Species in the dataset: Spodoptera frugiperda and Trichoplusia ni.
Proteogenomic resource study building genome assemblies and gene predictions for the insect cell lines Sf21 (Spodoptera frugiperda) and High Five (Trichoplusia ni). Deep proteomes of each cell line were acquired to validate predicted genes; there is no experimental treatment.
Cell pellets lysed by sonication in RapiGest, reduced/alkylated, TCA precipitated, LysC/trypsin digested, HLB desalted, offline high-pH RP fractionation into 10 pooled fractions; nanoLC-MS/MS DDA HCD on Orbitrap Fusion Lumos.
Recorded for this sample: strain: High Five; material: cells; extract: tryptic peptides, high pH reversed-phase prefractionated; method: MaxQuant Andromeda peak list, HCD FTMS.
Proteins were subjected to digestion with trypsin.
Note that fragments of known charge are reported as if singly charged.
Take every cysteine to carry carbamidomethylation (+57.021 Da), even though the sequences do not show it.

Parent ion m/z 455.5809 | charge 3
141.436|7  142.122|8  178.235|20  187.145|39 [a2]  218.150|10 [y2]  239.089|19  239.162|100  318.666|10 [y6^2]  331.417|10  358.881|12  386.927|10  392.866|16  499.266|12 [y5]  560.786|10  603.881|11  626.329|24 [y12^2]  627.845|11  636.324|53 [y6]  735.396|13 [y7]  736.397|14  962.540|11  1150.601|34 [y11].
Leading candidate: ITSTNLVHGSHAK (high, 99%)
Mods: none
Elemental formula: C58H97N19O19
Precursor error: +0.0 ppm
Backbone bonds with an ion: 6 of 12
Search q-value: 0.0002
Species: Trichoplusia ni
Stretches of unproven order: S3-L6, G9-H11, A12-K13